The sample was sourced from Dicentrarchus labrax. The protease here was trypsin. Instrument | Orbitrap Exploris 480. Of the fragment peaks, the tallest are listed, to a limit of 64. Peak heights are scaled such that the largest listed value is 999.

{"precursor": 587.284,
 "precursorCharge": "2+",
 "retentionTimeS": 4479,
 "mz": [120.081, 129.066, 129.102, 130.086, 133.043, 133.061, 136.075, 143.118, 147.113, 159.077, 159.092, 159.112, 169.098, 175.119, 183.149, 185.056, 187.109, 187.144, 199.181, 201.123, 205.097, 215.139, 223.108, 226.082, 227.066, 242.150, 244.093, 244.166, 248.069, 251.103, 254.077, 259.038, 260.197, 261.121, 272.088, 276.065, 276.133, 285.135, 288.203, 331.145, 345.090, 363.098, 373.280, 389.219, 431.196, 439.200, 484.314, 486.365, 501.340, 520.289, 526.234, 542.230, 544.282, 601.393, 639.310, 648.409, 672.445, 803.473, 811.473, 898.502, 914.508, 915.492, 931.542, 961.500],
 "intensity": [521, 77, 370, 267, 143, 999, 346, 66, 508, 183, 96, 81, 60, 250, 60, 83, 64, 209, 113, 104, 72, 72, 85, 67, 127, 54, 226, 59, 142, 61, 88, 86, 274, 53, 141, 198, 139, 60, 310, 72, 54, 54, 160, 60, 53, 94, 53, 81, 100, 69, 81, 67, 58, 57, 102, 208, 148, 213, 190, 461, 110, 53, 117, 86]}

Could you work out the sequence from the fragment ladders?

The precursor ion at m/z 587.284 carries charge 2+, so its neutral mass is 1172.553 Da.

The y ladder begins at 19.018 (water plus a proton) and is read from the C-terminus:
y1 147.113: +128.095 = K
y2 260.197: +113.084 = L/I
y3 373.280: +113.083 = L/I
y4 501.340: +128.060 = Q
y5 648.409: +147.069 = F
y6 811.473: +163.064 = Y
y7 898.502: +87.029 = S
From the last y ion to the whole peptide (MH+): 275.06 = a gap (could be C(+57.02) + D, in either order)

b ions read from the N-terminal end; the starting point is a proton (1.007):
b2 276.065: +275.058 = a gap (could be C(+57.02) + D, in either order)
b3 363.098: +87.033 = S

The steps fix <275.058>SYFQLLK, where a mass stands for residues that they leave open. Any L could be I.

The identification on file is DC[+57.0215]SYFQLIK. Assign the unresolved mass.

The gap of 275.058 is DC[+57.0215], calculated 275.058.
The whole peptide comes to 1172.554 Da, against 1172.553 measured.

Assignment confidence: confident
Matched peaks: 120.08 is immonium F | 129.10 is y1-H2O | 130.09 is y1-NH3 | 133.04 is immonium C(cam) | 136.08 is immonium Y | 147.11 is y1 | 248.07 is a2 | 260.20 is y2 | 276.07 is b2 | 345.09 is b3-H2O | 363.10 is b3 | 373.28 is y3 | 389.22 is int. FQL | 439.20 is int. YFQ | 484.31 is y4-NH3 | 501.34 is y4 | 526.23 is int. SYFQ | 648.41 is y5 | 811.47 is y6 | 898.50 is y7